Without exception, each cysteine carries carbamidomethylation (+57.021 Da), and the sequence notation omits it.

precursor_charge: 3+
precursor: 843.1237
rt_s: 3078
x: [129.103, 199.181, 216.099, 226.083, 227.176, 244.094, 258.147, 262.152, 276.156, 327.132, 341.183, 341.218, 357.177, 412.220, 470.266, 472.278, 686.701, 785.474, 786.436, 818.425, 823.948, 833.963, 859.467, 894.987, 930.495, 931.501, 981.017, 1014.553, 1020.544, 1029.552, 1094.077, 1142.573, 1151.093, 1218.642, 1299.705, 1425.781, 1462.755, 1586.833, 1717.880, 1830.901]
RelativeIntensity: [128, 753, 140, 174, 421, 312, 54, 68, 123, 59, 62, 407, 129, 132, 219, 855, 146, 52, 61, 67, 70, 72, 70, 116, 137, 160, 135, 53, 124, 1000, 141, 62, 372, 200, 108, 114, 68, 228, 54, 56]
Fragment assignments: 1014.553 (y_9), 1299.705 (y_12 +GLD), 1462.755 (y_13 +Y), 823.948 (y_15++ +IA), 1717.880 (y_16 +A), 859.467 (y_16++), 894.987 (y_17++ +A), 930.495 (y_18++ +A), 981.017 (y_19++ +T), 1029.552 (y_20++ +P), 1094.077 (y_21++ +E), 1151.093 (y_22++ +N), 227.176 (b_2 +II), 341.218 (b_3 +N), 470.266 (b_4 +E), 1020.544 (y_20-H2O++), 1142.573 (y_22-NH3++), 199.181 (a_2), 216.099 (NE-CO internal), 226.083 (NE-H2O internal), 244.094 (NE internal), 341.183 (PTAA internal), 357.177 (INE internal), 412.220 (PTAAA internal)
Call: IINEPTAAAIAYGLDRRGAGERNV
Confidence in the match: 90%
Modifications: none
Precursor error: +7.5 ppm
Explained intensity: 68%
Bonds covered: 11 of 23
Observed mass: 2526.349 Da

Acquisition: The sample was obtained from Homo sapiens. The technique used to fragment the peptides was HCD.